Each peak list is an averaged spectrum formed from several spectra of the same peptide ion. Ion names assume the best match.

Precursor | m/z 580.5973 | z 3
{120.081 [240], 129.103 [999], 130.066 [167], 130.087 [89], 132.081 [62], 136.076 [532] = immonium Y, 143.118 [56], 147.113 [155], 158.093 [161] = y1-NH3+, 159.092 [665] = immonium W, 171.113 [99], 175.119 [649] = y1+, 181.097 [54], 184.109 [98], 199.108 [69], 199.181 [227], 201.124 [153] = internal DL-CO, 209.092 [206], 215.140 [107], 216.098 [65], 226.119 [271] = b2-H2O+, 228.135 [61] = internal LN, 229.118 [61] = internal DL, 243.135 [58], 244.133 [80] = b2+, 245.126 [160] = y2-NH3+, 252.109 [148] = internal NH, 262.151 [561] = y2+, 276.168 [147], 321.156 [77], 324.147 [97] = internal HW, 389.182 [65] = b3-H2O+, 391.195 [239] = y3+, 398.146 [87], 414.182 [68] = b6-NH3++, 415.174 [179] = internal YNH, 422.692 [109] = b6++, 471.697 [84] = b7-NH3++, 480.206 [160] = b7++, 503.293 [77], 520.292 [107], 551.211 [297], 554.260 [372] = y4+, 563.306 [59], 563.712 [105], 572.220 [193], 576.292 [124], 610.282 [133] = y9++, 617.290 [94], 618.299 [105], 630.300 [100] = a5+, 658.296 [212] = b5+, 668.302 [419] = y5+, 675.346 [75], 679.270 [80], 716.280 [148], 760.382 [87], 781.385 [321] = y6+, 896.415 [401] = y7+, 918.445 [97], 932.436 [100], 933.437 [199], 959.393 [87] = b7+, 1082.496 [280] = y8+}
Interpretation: DKYNHWDLNYESR (confident)
Mods: none
Calculated mass: 1738.7699 Da
Share of listed intensity explained: 58%

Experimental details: Source organism: Escherichia coli. For these spectra the fragmentation method was HCD.